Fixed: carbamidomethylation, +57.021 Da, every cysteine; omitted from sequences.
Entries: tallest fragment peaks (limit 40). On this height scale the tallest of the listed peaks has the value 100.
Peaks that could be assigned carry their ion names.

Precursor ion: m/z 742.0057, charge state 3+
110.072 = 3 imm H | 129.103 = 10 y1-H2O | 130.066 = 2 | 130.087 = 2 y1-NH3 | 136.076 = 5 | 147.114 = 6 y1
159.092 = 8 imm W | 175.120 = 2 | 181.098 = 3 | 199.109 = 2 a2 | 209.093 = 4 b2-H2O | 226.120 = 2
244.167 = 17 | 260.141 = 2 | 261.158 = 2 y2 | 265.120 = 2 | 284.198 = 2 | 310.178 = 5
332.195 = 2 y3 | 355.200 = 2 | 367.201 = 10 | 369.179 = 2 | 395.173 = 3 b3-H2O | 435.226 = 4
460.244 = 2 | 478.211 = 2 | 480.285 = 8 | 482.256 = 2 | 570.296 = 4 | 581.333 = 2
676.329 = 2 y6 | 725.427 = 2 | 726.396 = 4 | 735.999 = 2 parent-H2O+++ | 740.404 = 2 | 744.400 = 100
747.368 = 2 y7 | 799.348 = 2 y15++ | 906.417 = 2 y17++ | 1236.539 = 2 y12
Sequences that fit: {"EPWTLSHHGTDSEATQDANK": 0.90}
Elemental formula: C93H138N28O36
Theoretical neutral mass: 2222.9829 Da
Mass error: +5.6 ppm
Cleavages seen: 8 of 19
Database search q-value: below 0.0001
Protein's organism: Candida albicans
Residues whose order the peaks leave open: E1-W3, T4-L5, S6-H8, G9-E13, T15-D17

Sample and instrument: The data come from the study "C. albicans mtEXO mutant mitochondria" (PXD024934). The biological material was derived from Candida albicans. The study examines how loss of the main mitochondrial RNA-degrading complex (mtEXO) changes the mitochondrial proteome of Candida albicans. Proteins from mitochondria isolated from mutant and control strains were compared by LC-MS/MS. The proteins were cleaved with trypsin. Instrument used: LTQ Orbitrap Elite. Fragmentation used: HCD.